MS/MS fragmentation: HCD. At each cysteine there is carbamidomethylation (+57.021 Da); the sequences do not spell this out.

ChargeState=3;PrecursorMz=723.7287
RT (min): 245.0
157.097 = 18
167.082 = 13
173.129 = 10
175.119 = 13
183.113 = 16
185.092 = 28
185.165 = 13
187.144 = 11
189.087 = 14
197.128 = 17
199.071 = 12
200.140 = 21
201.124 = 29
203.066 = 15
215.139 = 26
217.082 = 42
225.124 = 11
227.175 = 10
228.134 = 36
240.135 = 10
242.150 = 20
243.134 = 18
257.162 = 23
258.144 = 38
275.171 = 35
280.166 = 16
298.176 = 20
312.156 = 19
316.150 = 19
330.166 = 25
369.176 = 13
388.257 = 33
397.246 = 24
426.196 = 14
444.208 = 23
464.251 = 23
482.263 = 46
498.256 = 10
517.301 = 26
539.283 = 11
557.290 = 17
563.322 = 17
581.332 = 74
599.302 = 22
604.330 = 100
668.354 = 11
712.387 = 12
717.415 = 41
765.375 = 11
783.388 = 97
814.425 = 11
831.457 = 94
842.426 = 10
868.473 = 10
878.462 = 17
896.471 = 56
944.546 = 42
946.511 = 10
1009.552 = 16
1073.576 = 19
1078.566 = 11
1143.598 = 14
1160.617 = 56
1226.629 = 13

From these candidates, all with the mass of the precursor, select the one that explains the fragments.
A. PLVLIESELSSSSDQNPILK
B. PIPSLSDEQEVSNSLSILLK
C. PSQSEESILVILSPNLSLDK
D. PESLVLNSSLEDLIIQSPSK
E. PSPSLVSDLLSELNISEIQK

E, which is PSPSLVSDLLSELNISEIQK. Ion matches (b and y): 1 for A, 1 for B, 1 for C, 0 for D and 17 for E.

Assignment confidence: 99%
Identified fragments: 157.10 is a2+; 167.08 is b2-H2O+; 173.13 is internal SL-CO; 183.11 is internal SL-H2O; 185.09 is b2+; 189.09 is internal SE-CO; 199.07 is internal SE-H2O; 200.14 is internal LN-CO; 201.12 is internal SL; 203.07 is internal SD; 215.14 is internal EL-CO; 217.08 is internal SE; 225.12 is internal EL-H2O; 227.18 is internal LL; 228.13 is internal LN; 242.15 is internal IQ; 243.13 is internal EL; 257.16 is y2-H2O+; 258.14 is y2-NH3+; 275.17 is y2+; 280.17 is internal PSL-H2O; 298.18 is internal PSL; 312.16 is internal LSE-H2O; 316.15 is internal SDL; 330.17 is internal LSE; 369.18 is b4+; 388.26 is y3+; 397.25 is internal PSLV; 444.21 is internal SELN; 464.25 is b5-H2O+; 482.26 is b5+; 517.30 is y4+; 563.32 is b6-H2O+; 581.33 is b6+; 599.30 is internal PSLVSD; 604.33 is y5+; 668.35 is b7+; 717.42 is y6+; 765.38 is b8-H2O+; 783.39 is b8+; 814.43 is y7-NH3+; 831.46 is y7+; 868.47 is a9+; 878.46 is b9-H2O+; 896.47 is b9+; 944.55 is y8+; 1009.55 is b10+; 1073.58 is y9+; 1078.57 is b11-H2O+; 1143.60 is y10-NH3+; 1160.62 is y10+